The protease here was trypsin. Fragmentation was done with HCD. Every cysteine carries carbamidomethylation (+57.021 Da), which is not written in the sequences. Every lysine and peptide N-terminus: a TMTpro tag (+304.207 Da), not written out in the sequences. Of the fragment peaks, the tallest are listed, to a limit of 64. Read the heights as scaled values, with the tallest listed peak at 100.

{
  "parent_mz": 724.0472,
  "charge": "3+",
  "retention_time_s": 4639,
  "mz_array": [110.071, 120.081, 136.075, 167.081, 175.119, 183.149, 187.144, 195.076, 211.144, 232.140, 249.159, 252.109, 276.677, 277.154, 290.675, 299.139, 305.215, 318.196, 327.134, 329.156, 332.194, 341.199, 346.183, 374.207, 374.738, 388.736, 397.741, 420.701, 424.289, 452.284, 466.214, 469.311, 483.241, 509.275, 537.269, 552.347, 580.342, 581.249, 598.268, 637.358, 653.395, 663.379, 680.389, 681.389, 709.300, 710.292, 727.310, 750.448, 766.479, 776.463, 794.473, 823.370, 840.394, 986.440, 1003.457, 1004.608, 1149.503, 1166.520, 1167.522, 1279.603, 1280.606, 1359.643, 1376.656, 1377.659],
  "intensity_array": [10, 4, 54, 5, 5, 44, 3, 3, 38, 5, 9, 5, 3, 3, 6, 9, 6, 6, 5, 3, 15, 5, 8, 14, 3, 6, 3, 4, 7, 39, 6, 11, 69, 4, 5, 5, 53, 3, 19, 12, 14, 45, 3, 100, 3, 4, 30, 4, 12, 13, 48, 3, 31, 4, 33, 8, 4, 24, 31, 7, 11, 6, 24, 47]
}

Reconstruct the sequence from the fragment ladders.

With m/z 724.0472 and charge 3+, the precursor has a neutral mass of 2169.120 Da.

The y series goes from the C-terminus, and its starting value is water plus a proton (19.018):
y1 175.119: +156.101 = R
y2 232.140: +57.021 = G
y3 346.183: +114.043 = N
y4 483.241: +137.058 = H
y5 598.268: +115.027 = D
y6 727.310: +129.042 = E
y7 840.394: +113.084 = L/I
y8 1003.457: +163.063 = Y
y9 1166.520: +163.063 = Y
y10 1279.603: +113.083 = L/I
y11 1376.656: +97.053 = P
Step from the final y ion to the whole peptide (MH+): 793.47 = a gap, left open

With a proton (1.007) as the starting point, the b ladder from the N-terminus reads:
b1 452.284: +451.277 = F with the terminal +304.21
b2 580.342: +128.058 = Q
b3 681.389: +101.047 = T
b4 794.473: +113.084 = L/I
b6 1004.608: +210.135 = perhaps L/I + P (order unknown)

Sequence matched: FQTIPLYYIEDHNGR (theoretical mass 2169.118 Da). The masses do not tell L from I, so that choice is not read from the ladders.

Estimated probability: 0.99
Peak assignments: 175.119 [y1], 232.140 [y2], 346.183 [y3], 483.241 [y4], 598.268 [y5], 727.310 [y6], 840.394 [y7], 420.701 [y7 2+], 1003.457 [y8], 1166.520 [y9], 1279.603 [y10], 1376.656 [y11], 452.284 [b1], 580.342 [b2], 681.389 [b3], 794.473 [b4], 1004.608 [b6], 329.156 [y3-NH3], 466.214 [y4-NH3], 709.300 [y6-H2O], 823.370 [y7-NH3], 986.440 [y8-NH3], 1149.503 [y9-NH3], 663.379 [b3-H2O], 776.463 [b4-H2O], 424.289 [a1], 552.347 [a2], 653.395 [a3], 766.479 [a4], 183.149 [IP-CO internal], 211.144 [IP internal], 249.159 [LY-CO internal], 252.109 [HN internal], 277.154 [LY internal], 299.139 [YY-CO internal], 327.134 [YY internal], 374.207 [PLY internal], 537.269 [PLYY internal], 110.071 [imm(H)], 120.081 [imm(F)], 136.075 [imm(Y)], 305.215 [cleaved tag], 1167.522 [y9 13C], 1280.606 [y10 13C]